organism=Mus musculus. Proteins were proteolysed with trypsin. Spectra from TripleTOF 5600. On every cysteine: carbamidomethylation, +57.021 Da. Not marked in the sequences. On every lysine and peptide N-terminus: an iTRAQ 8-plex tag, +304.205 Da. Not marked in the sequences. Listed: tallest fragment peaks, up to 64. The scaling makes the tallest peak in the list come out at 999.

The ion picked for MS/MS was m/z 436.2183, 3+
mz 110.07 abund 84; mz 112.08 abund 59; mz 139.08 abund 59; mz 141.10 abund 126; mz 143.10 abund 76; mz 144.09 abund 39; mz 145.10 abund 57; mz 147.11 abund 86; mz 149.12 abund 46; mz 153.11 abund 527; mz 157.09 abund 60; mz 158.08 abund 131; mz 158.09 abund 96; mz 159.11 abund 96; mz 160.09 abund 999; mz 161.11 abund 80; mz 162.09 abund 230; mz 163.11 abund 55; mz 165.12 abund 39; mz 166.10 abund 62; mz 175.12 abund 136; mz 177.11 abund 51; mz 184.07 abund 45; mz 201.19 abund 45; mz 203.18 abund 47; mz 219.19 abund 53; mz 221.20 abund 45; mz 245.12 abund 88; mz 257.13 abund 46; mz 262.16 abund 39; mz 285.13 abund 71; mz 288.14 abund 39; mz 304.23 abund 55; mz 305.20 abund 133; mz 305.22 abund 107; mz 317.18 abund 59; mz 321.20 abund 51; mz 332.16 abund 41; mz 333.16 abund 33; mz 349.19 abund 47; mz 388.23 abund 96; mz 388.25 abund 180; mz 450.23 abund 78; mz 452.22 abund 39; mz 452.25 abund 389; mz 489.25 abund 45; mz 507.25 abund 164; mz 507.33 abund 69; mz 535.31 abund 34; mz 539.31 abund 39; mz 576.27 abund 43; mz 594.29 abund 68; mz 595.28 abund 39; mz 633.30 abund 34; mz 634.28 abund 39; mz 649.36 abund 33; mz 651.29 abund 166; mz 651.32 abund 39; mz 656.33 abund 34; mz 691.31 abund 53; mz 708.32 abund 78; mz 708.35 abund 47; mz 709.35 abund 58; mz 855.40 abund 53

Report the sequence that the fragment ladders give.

Charge 3+ and m/z 436.2183 put the neutral mass of the precursor at 1305.633 Da.

In the y series, reading runs from the C-terminus and begins at water plus a proton (19.018):
y1 175.12: +156.10 = R
y2 262.16: +87.04 = S
y3 349.19: +87.03 = S
y4 450.23: +101.04 = T
y5 507.25: +57.02 = G
y6 594.29: +87.04 = S
y7 651.29: +57.00 = G
y8 708.32: +57.03 = G
y9 855.40: +147.08 = F
Last y ion to whole peptide (MH+): 451.24 = M(+15.99) with the terminal +304.21

b-ion ladder, read starting at the N-terminus, from a single proton (1.007):
b1 452.25: +451.24 = M(+15.99) with the terminal +304.21
b3 656.33: +204.08 = possibly F + G

Match: M(+15.99)FGGSGTSSR, calculated mass 1305.629 Da.

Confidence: 90%
Ions assigned: 175.12 = y1 | 245.12 = y2-NH3 | 262.16 = y2 | 305.22 = tag ion | 332.16 = y3-NH3 | 349.19 = y3 | 450.23 = y4 | 452.25 = b1 | 489.25 = y5-H2O | 507.25 = y5 | 576.27 = y6-H2O | 594.29 = y6 | 633.30 = y7-H2O | 634.28 = y7-NH3 | 649.36 = b4-CH4SO | 651.29 = y7 | 656.33 = b3 | 691.31 = y8-NH3 | 708.32 = y8 | 855.40 = y9